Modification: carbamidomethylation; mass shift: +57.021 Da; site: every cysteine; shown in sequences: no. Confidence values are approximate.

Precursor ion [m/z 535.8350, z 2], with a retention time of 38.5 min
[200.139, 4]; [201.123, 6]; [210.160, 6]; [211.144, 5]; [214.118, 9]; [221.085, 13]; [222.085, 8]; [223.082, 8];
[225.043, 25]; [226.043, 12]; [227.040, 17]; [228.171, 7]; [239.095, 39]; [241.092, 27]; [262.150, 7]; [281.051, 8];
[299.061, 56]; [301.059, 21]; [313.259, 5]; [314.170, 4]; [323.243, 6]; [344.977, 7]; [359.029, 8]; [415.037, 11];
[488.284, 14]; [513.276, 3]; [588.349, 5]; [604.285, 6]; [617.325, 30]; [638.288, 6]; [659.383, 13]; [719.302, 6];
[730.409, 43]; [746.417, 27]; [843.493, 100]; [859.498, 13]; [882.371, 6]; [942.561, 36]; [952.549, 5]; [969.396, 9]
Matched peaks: [(843.493, "y7"), (730.409, "y6"), (942.561, "y8"), (617.325, "y5"), (488.284, "y4"), (228.171, "b2"), (210.160, "b2-H2O"), (323.243, "b3-H2O"), (211.144, "b2-NH3"), (313.259, "a3"), (314.170, "LEA internal")]
ID: KVLLEAIER - 99%
Modifications: none
Calculated monoisotopic mass: 1069.6495 Da
Mass error: +5.5 ppm
Bonds covered: 5 of 8
From protein: Pre-mRNA-processing factor 39 (PRPF39, Q86UA1)
Location: 514-522
Species: Homo sapiens
Observed mass: 1069.655 Da
Order not fixed by the main ion series: A6-R9

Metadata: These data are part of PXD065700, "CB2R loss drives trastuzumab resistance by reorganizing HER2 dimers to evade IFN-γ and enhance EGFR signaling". Source organism: Homo sapiens. Protease for the digest: trypsin. Instrument = Q Exactive; fragmentation = HCD.